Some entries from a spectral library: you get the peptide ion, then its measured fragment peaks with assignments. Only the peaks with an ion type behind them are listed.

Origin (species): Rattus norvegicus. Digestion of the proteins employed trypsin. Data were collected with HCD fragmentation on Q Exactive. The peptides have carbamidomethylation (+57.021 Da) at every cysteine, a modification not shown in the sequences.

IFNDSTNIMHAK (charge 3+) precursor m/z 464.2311
<pre>
(147.113 90) (y1)
(218.149 37) (y2)
(233.165 100) (a2)
(340.141 22) (internal-MHA)
(355.207 70) (y3)
(377.145 20) (internal-FND)
(486.248 80) (y4)
(490.227 14) (b4)
(599.338 43) (y5)
(713.376 43) (y6)
(814.422 36) (y7)
(901.449 37) (y8)
(1016.489 22) (y9)
</pre>
Confidence in the match: very high

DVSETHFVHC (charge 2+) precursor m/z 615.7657
<pre>
(179.049 24) (y1)
(187.108 100) (a2)
(215.103 27) (b2)
(302.135 7) (b3)
(316.108 36) (y2)
(415.174 7) (y3)
(562.246 15) (y4)
(669.285 7) (b6)
(699.305 11) (y5)
(800.350 12) (y6)
(915.419 11) (b8)
(1016.432 28) (y8)
</pre>
Confidence in the match: very high